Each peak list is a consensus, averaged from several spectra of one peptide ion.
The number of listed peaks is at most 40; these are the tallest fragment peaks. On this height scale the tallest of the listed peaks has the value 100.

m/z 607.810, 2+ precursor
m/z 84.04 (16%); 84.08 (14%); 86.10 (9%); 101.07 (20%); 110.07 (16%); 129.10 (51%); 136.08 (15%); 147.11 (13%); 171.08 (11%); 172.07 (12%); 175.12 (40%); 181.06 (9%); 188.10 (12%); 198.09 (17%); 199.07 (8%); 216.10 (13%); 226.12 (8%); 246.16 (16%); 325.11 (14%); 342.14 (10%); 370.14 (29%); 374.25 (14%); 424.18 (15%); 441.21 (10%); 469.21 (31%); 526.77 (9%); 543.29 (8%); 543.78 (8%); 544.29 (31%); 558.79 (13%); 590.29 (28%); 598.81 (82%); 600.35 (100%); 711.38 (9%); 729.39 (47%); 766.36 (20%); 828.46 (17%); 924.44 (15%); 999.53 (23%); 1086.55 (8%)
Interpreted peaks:
mz,ion
175.12,y1
246.16,y2
374.25,y3
600.35,y5
729.39,y6
828.46,y7
999.53,y9
1086.55,y10
543.78,y10 2+
216.10,b2
711.38,y6-H2O
198.09,b2-H2O
199.07,b2-NH3
370.14,b4-NH3
469.21,b5-NH3
101.07,a1
188.10,a2
598.81,parent-H2O 2+
172.07,int GN
84.04,immonium E-H2O
84.08,immonium K-NH3
Suggested sequence: QSGNVEPEKAR [99%]
Molecular formula: C49H83N17O19 | Order taken from the database: G3-N4, P7-E8

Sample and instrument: The biological material was derived from Escherichia coli. Method used for fragmentation: HCD.